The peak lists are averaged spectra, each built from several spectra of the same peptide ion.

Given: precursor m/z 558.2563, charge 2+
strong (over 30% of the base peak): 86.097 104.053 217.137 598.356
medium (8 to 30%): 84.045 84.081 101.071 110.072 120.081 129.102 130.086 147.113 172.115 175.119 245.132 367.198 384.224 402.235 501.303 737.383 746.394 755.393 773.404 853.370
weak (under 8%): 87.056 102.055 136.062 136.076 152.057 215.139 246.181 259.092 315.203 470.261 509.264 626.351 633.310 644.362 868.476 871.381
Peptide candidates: {"MLEEISS(ph)VK": "75%", "MLEEIS(ph)SVK": "25%"}
Localization is not certain.
Labelled peaks, assuming the first:
y1 +K	147.113
y2 +V	246.181
y7	871.381
b2 +ML	245.132
y1-H2O	129.102
y1-NH3	130.086
y3-H3PO4	315.203
y4-H3PO4	402.235
y6-H3PO4	644.362
y7-H3PO4	773.404
y7-H2O	853.370
a2	217.137
p-H3PO4^2+	509.264
int(EE)	259.092
Imm-E-H2O	84.045
Imm-K-NH3	84.081
Imm-L/I	86.097
Imm-E	102.055
Imm-M	104.053

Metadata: Sample species: Escherichia coli. Fragmentation | HCD.